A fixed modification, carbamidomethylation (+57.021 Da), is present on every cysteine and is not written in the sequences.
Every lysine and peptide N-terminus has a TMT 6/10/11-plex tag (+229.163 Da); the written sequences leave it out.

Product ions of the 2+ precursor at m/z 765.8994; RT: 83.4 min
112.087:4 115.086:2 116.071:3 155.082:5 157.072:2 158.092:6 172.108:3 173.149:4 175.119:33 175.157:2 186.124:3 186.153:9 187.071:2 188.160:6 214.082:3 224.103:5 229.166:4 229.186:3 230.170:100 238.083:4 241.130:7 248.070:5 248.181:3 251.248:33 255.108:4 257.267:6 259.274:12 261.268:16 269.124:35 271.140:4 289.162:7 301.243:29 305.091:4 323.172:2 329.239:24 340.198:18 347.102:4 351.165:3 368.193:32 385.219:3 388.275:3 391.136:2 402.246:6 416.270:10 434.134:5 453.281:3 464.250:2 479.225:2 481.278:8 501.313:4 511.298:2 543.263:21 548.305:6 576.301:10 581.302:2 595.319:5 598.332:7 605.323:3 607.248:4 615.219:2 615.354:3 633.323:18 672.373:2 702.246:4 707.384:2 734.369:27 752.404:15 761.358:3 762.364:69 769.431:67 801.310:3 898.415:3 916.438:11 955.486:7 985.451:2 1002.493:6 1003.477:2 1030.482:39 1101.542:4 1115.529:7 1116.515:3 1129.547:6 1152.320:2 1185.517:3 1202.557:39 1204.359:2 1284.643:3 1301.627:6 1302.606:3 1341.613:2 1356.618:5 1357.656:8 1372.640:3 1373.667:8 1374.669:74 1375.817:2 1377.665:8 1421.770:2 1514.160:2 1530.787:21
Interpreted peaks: y1 +R at 175.119, y2 +N at 289.162, y3 +I at 402.246, y4 +V at 501.313, y5 +N at 615.354, y6 +G at 672.373, y7 +P at 769.431, y7²⁺ at 385.219, y9 +GE at 955.486, y10 +C at 1115.529, y11 +S at 1202.557, b1 +V at 329.239, b2 +S at 416.270, b3 +C at 576.301, b4 +G at 633.323, b5 +E at 762.364, b7 +PG at 916.438, b8 +N at 1030.482, b9 +V at 1129.547, y1-NH3 at 158.092, y5-NH3 at 598.332, y7-NH3 at 752.404, a1 at 301.243, a2 at 388.275, a3 at 548.305, a4 at 605.323, a5 at 734.369, a8 at 1002.493, precursor at 1530.787, int(PG) at 155.082, int(GE) at 187.071, int(SC) at 248.070, int(PGN) at 269.124, int(GNV) at 271.140, int(SCG) at 305.091, int(CGE) at 347.102, int(PGNV) at 368.193, int(SCGE) at 434.134, int(PGNVI) at 481.278, int(PGNVIN) at 595.319, imm. R-NH3 at 112.087, cleaved tag at 230.170
ID: VSCGEPGNVINR
Estimated probability: 90%
Other candidates: none in contention
Modifications: only the fixed ones
Elemental formula: C60[13C]4H108N19[15N]O21S
Monoisotopic mass: 1529.7823 Da
Precursor error: +1.3 ppm
Matched intensity: 66%
Bond coverage: 11 of 11
Source protein: Uncharacterized protein (MGAL_10B069471, A0A8B6C1E0)
Organism: Mytilus galloprovincialis
Precursor neutral mass: 1529.784 Da
Stretches of unproven order: none

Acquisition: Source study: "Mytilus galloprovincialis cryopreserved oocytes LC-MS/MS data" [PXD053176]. Sample from Mytilus galloprovincialis. The proteins were cleaved with trypsin. Spectra from LTQ Orbitrap Elite.